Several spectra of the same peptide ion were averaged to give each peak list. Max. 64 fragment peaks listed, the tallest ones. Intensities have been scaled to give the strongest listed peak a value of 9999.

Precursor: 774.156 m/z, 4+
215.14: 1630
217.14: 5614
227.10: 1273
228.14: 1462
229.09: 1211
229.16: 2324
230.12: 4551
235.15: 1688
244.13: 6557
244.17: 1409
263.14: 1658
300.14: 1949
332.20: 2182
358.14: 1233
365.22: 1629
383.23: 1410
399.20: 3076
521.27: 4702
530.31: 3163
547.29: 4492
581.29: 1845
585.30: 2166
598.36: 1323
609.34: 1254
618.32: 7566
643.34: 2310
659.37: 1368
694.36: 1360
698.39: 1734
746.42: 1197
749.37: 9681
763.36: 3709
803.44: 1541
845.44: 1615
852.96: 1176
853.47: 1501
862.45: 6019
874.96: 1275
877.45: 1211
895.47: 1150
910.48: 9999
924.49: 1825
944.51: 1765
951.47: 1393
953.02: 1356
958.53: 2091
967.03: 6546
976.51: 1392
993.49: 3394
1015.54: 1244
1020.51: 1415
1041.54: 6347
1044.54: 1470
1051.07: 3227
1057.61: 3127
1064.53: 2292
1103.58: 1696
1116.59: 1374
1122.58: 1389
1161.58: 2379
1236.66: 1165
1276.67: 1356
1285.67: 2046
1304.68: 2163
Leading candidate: NNEKVIFLVPHGWAVDIPAMLMASQGQK
How sure: 0.99
Modified residues: none
Chemical formula: C140H221N37O38S2
Calculated monoisotopic mass: 3092.5940 Da
Intensity explained: 47%
Bond coverage: 17 of 27
Source protein: Lipid A biosynthesis myristoyltransferase (lpxM, P24205)
Location: 129-156
Taxon: Escherichia coli
Order taken from the database: K4-V5, F7-L8, P10-A14, S24-Q25, G26-K28
Interpreted peaks:
215.14: 1630 ?
217.14: 5614 ?
227.10: 1273 ?
228.14: 1462 ?
229.09: 1211 b2
229.16: 2324 ?
230.12: 4551 ?
235.15: 1688 ?
244.13: 6557 ?
244.17: 1409 ?
263.14: 1658 ?
300.14: 1949 internal-PAM
332.20: 2182 y3
358.14: 1233 b3
365.22: 1629 ?
383.23: 1410 ?
399.20: 3076 ?
521.27: 4702 ?
530.31: 3163 ?
547.29: 4492 y5
581.29: 1845 y11 2+
585.30: 2166 b5
598.36: 1323 ?
609.34: 1254 ?
618.32: 7566 y6
643.34: 2310 ?
659.37: 1368 ?
694.36: 1360 ?
698.39: 1734 b6
746.42: 1197 ?
749.37: 9681 y7
763.36: 3709 ?
803.44: 1541 b14 2+
845.44: 1615 ?
852.96: 1176 b15 2+
853.47: 1501 b15 2+ isotope
862.45: 6019 y8
874.96: 1275 ?
877.45: 1211 ?
895.47: 1150 ?
910.48: 9999 b16 2+
924.49: 1825 ?
944.51: 1765 ?
951.47: 1393 ?
953.02: 1356 ?
958.53: 2091 b8
967.03: 6546 b17 2+
976.51: 1392 ?
993.49: 3394 y9
1015.54: 1244 ?
1020.51: 1415 ?
1041.54: 6347 ?
1044.54: 1470 ?
1051.07: 3227 b19 2+
1057.61: 3127 b9
1064.53: 2292 y10
1103.58: 1696 ?
1116.59: 1374 b20 2+
1122.58: 1389 ?
1161.58: 2379 y11
1236.66: 1165 ?
1276.67: 1356 ?
1285.67: 2046 ?
1304.68: 2163 ?

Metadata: The sample was taken from Escherichia coli. Fragmentation mode: HCD.